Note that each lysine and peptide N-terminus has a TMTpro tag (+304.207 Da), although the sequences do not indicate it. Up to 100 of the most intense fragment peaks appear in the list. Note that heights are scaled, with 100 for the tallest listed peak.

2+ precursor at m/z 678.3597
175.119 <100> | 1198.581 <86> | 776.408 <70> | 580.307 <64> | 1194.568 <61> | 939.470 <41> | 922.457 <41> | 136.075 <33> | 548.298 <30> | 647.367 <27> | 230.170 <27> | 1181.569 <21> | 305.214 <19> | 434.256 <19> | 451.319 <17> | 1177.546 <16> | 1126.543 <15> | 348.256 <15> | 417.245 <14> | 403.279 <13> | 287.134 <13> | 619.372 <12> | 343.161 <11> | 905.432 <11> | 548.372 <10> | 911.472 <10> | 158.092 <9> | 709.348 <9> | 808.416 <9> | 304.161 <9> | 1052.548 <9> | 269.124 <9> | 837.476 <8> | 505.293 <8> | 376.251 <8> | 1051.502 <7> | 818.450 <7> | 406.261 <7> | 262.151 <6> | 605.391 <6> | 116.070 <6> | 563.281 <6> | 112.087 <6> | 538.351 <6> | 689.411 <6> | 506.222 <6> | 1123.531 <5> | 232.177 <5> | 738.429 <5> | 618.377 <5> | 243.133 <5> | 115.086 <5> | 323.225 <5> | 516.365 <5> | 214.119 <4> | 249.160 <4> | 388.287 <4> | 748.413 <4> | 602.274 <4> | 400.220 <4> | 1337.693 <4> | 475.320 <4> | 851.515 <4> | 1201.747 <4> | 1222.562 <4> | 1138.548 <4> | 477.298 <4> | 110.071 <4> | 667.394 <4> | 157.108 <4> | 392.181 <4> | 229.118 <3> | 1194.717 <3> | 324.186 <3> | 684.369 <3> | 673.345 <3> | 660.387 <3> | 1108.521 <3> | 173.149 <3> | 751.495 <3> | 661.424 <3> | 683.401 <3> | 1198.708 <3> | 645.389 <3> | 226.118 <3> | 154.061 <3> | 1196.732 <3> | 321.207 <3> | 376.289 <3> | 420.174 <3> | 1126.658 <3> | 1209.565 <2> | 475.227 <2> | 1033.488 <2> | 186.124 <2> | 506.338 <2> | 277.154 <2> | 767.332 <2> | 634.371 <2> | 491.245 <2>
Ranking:
1. ENVEYIER: 99%
Molecular formula: C53[13C]7H95N13[15N]2O20; Monoisotopic mass: 1354.7053 Da; Precursor mass error: -0.4 ppm; Bonds covered: 7 of 7; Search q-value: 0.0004; Measured neutral mass: 1354.705 Da; Residues whose order the peaks leave open: none
What each peak is:
m/z 175.12: y1
m/z 776.41: b4
m/z 580.31: y4
m/z 939.47: b5
m/z 922.46: y7
m/z 136.08: imm(Y)
m/z 548.30: b2
m/z 647.37: b3
m/z 305.21: whole tag
m/z 434.26: b1
m/z 417.25: y3
m/z 287.13: y2-NH3
m/z 619.37: a3
m/z 343.16: internal NVE
m/z 905.43: y7-NH3
m/z 911.47: a5
m/z 158.09: y1-NH3
m/z 709.35: y5
m/z 808.42: y6
m/z 304.16: y2
m/z 1052.55: b6
m/z 406.26: a1
m/z 563.28: y4-NH3
m/z 112.09: imm(R-NH3)
m/z 506.22: internal NVEY
m/z 243.13: internal IE
m/z 214.12: internal NV
m/z 249.16: internal YI-CO
m/z 748.41: a4
m/z 400.22: y3-NH3
m/z 157.11: y1-H2O
m/z 392.18: internal VEY
m/z 229.12: internal VE
m/z 186.12: internal NV-CO
m/z 277.15: internal YI

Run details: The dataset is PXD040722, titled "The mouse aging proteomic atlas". Organism(s): Mus musculus. The protease here was trypsin. The experiment used Orbitrap Fusion Lumos as its mass spectrometer.